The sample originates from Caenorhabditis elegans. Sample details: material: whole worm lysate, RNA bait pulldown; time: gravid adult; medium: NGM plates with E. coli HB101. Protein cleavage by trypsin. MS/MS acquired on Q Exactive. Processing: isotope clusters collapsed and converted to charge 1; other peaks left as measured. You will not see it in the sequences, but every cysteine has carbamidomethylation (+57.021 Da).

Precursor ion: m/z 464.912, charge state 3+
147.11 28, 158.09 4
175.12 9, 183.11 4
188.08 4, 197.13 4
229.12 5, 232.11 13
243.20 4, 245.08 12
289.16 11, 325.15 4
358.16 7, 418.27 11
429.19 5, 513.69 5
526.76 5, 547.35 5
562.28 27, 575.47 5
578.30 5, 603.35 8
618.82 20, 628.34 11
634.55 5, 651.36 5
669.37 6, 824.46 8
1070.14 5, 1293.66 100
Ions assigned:
  158.09 y1-17
  175.12 y1
  289.16 y2
  526.76 y8^2
  562.28 y9^2
  618.82 y10^2
  1293.66 y11
Match: VGIASIRDYENR 99%
Molecular formula: C59H97N19O20
Calculated monoisotopic mass: 1391.7157 Da
Intensity explained: 51%
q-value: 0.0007
Source protein: Structural maintenance of chromosomes protein 1 (him-1, O01789)
Neutral mass: 1391.714 Da